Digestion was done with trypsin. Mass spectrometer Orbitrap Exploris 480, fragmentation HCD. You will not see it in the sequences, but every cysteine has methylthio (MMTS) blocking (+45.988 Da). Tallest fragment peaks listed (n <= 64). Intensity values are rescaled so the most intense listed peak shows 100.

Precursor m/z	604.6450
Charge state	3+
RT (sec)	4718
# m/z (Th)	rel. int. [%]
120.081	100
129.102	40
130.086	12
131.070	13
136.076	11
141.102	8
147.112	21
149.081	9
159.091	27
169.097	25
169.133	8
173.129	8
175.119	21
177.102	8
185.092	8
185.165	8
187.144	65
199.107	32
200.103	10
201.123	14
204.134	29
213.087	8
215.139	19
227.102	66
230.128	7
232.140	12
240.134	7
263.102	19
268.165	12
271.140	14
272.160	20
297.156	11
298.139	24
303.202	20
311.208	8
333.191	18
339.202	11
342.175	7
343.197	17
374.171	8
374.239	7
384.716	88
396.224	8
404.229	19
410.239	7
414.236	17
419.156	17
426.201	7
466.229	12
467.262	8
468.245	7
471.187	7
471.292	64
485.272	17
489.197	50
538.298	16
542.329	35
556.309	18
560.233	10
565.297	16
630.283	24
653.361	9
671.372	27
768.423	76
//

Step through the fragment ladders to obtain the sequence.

Precursor record: m/z 604.6450 | charge 3+ | neutral mass 1810.913 Da.

y series (read from the C-terminus; start 19.018, water plus a proton):
y1 147.112: +128.094 = K
y2 204.134: +57.022 = G
y3 303.202: +99.068 = V
y4 374.239: +71.037 = A
y5 471.292: +97.053 = P
y6 542.329: +71.037 = A
y7 671.372: +129.043 = E
y8 768.423: +97.051 = P
MH+ - last y ion: 1043.50 = unidentified residues

b ions: N-terminus first, starting mass one proton (1.007):
b2 215.139: +214.132 = tentatively L/I + T, order unknown
b3 343.197: +128.058 = Q
b4 414.236: +71.039 = A
b5 485.272: +71.036 = A
b6 556.309: +71.037 = A
b7 653.361: +97.052 = P

Joining the ladders at b 653.361 and y 768.423: 391.14 = unidentified residues

From these steps alone: [214.132 Da]QAAAP[391.14 Da]PEAPAVGK.

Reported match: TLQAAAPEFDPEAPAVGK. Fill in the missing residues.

The gap of 214.132 is TL, calculated 214.132.
The gap of 391.14 is EFD, calculated 391.138.
Calculated mass 1810.910 Da; observed 1810.913 Da.

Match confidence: secure
Peaks accounted for: 120.08 [F immonium]; 384.72 [y8^2+]; 768.42 [y8]; 227.10 [int. PE]; 187.14 [a2]; 471.29 [y5]; 489.20 [int. PEFD]; 129.10 [y1-18]; 542.33 [y6]; 199.11 [int. PE-28]; 204.13 [y2]; 671.37 [y7]; 169.10 [int. AP]; 298.14 [int. APE]; 147.11 [y1]; 303.20 [y3]; 263.10 [int. FD]; 215.14 [b2]; 556.31 [b6]; 343.20 [b3]; 485.27 [b5]; 414.24 [b4]; 565.30 [int. PEAPAV]; 538.30 [b6-18]; 271.14 [int. QAA]; 268.17 [int. PAV]; 466.23 [int. PEAPA]; 130.09 [y1-17]; 339.20 [int. APAV]; 200.10 [int. QA]; 653.36 [b7]; 467.26 [b5-18]; 141.10 [int. AP-28]; 374.17 [int. PEF]; 213.09 [int. DP]; 185.09 [int. DP-28]; 396.22 [b4-18]; 342.18 [int. QAAA]; 468.25 [b5-17]; 374.24 [y4]; 240.13 [int. AAP]